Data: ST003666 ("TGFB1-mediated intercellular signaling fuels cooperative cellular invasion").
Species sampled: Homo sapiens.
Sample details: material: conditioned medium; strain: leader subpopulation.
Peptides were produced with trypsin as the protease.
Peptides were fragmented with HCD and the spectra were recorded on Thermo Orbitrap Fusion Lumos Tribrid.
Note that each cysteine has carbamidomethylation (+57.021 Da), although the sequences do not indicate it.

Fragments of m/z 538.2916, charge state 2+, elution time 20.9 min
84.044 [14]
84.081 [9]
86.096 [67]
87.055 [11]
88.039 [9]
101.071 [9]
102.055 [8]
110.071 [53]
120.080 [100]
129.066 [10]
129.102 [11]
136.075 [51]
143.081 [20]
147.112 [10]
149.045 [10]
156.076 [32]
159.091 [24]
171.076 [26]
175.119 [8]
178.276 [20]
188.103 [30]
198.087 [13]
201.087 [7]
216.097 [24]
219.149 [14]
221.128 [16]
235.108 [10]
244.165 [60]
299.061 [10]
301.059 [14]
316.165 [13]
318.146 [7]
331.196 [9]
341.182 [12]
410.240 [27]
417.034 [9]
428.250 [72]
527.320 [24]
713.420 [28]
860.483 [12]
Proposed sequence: NTFSVVPSPK
Reliability: 99%
Formula: C49H78N12O15
Calculated mass: 1074.5710 Da
Intensity explained: 49%
Peptide ends: one end was not made by the enzyme
Order taken from the database: N1-T2, S4-V5
Matched peaks: [(147.112, "y1"), (244.165, "y2"), (331.196, "y3"), (428.250, "y4"), (527.320, "y5"), (713.420, "y7"), (860.483, "y8"), (216.097, "b2"), (129.102, "y1-H2O"), (410.240, "y4-H2O"), (198.087, "b2-H2O"), (87.055, "a1"), (188.103, "a2"), (235.108, "FS internal"), (84.081, "K-NH3 immonium"), (120.080, "F immonium")]